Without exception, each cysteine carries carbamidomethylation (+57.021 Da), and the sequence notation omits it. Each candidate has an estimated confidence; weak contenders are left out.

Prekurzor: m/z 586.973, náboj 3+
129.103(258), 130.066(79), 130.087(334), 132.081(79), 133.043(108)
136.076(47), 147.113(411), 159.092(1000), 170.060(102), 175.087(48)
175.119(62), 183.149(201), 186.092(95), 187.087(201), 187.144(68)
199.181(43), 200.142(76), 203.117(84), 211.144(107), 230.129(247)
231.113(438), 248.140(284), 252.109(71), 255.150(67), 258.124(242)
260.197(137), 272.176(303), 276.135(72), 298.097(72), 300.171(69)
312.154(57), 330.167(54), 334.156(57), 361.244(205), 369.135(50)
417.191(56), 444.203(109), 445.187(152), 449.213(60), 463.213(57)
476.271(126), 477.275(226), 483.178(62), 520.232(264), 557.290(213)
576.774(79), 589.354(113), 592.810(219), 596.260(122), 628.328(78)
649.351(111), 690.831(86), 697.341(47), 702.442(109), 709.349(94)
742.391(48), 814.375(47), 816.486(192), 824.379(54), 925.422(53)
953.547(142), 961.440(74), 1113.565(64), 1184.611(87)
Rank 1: QFWIACHNLIDTLK, 99%
Modified residues: only the fixed ones
Formula: C81H123N21O21S
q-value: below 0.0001
Protein: MICOS complex subunit MIC60-1 (immt-1, Q22505)
Protein positions: 487-500
Neutral mass: 1757.897 Da
Marked peaks:
129.103(258) = y1-H2O, 130.066(79) = unknown, 130.087(334) = y1-NH3, 132.081(79) = unknown, 133.043(108) = immonium C(cam)
136.076(47) = unknown, 147.113(411) = y1, 159.092(1000) = immonium W, 170.060(102) = unknown, 175.087(48) = unknown
175.119(62) = unknown, 183.149(201) = unknown, 186.092(95) = unknown, 187.087(201) = unknown, 187.144(68) = unknown
199.181(43) = unknown, 200.142(76) = unknown, 203.117(84) = unknown, 211.144(107) = unknown, 230.129(247) = y4-NH3^2
231.113(438) = unknown, 248.140(284) = a2, 252.109(71) = int(HN), 255.150(67) = unknown, 258.124(242) = b2-H2O
260.197(137) = y2, 272.176(303) = int(WI-CO), 276.135(72) = b2, 298.097(72) = int(CH), 300.171(69) = int(WI)
312.154(57) = int(IDT-H2O), 330.167(54) = int(IDT), 334.156(57) = int(FW), 361.244(205) = y3, 369.135(50) = int(ACH)
417.191(56) = unknown, 444.203(109) = b3-H2O, 445.187(152) = b3-NH3, 449.213(60) = unknown, 463.213(57) = b7-H2O^2
476.271(126) = y4, 477.275(226) = y8^2, 483.178(62) = int(ACHN), 520.232(264) = b8-H2O^2, 557.290(213) = y9^2
576.774(79) = b9-H2O^2, 589.354(113) = y5, 592.810(219) = y10^2, 596.260(122) = unknown, 628.328(78) = b5-H2O
649.351(111) = y11^2, 690.831(86) = b11-H2O^2, 697.341(47) = unknown, 702.442(109) = y6, 709.349(94) = unknown
742.391(48) = y12^2, 814.375(47) = unknown, 816.486(192) = y7, 824.379(54) = unknown, 925.422(53) = b7-H2O
953.547(142) = y8, 961.440(74) = unknown, 1113.565(64) = y9, 1184.611(87) = y10

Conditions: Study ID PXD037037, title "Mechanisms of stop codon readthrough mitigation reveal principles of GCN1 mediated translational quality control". The study covers Caenorhabditis elegans and Homo sapiens. Proteolysis was carried out with trypsin. Run on Q Exactive HF, fragmented with HCD.